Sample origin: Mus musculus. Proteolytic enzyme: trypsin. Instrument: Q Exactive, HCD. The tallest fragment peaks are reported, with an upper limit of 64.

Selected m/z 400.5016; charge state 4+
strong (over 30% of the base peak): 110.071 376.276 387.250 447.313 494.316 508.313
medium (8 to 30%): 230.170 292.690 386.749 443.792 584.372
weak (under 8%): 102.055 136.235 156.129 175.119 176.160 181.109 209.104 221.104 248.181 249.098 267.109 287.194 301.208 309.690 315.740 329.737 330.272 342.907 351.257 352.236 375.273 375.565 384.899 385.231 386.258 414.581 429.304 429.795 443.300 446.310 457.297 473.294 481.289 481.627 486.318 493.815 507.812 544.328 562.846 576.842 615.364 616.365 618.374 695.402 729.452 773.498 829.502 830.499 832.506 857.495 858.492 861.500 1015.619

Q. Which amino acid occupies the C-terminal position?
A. Lysine (K).

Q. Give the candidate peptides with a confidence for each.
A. (tmt)-AK(tmt)DIEHAK(tmt)
Probability correct: 99%

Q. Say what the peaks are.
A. E immonium (102.06); H immonium (110.07); int. HA-CO (181.11); int. HA (209.10); cleaved tag (230.17); int. EH-H2O (249.10); int. EH (267.11); y3 2+ (292.69); b1 (301.21); b2 2+ (329.74); y1 (376.28); b6 3+ (384.90); b6 3+ isotope (385.23); b3 2+ (387.25); y2-H2O (429.30); b4 2+ (443.79); y2 (447.31); int. K(tmt)D (473.29); b5 2+ (508.31); b6 2+ (576.84); y3 (584.37); y4-H2O (695.40); b3 (773.50); b5 (1015.62)

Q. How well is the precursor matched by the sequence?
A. The computed m/z is 400.5013; the error is therefore +0.8 ppm.